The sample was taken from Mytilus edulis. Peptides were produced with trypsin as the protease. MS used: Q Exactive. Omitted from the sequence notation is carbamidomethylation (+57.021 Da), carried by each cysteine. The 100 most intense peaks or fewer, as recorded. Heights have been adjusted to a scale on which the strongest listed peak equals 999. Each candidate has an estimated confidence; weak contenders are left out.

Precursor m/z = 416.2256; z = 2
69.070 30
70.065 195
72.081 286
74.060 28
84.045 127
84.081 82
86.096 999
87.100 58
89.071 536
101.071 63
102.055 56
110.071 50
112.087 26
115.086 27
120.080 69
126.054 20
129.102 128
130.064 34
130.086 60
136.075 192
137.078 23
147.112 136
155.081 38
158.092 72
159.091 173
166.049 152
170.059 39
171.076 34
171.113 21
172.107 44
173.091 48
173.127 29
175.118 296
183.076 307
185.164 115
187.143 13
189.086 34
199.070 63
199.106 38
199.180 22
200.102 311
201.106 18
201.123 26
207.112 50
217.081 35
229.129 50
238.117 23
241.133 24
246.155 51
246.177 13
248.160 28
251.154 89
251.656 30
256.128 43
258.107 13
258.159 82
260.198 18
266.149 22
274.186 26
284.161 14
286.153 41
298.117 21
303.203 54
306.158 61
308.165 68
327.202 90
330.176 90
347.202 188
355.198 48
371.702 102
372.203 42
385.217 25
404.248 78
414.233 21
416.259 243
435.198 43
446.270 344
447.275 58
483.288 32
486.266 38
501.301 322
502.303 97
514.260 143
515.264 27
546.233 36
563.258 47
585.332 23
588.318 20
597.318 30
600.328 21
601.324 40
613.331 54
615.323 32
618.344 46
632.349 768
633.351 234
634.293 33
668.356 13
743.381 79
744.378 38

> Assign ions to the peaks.
m/z 175.118: y1 +R
m/z 246.155: y2 +A
m/z 347.202: y3 +T
m/z 446.270: y4 +V
m/z 632.349: y5 +W
m/z 200.102: b2 +AQ
m/z 158.092: y1-NH3
m/z 229.129: y2-NH3
m/z 330.176: y3-NH3
m/z 615.323: y5-NH3
m/z 308.165: y5-NH3++
m/z 743.381: y6-NH3
m/z 371.702: y6-H2O++
m/z 183.076: b2-NH3
m/z 172.107: a2
m/z 72.081: Imm-V
m/z 74.060: Imm-T
m/z 84.045: Imm-Q-NH3
m/z 101.071: Imm-Q
m/z 112.087: Imm-R-NH3
m/z 159.091: Imm-W
m/z 201.106: b2 M+1
m/z 372.203: y6-H2O++ M+1
m/z 447.275: y4 M+1
m/z 633.351: y5 M+1
m/z 744.378: y6-NH3 M+1

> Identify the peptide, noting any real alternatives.
AQWVTAR
Conf.: 99%

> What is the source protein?
NDUFS7 (MEDL_3861, A0A8S3PWV8), residues 75 to 81.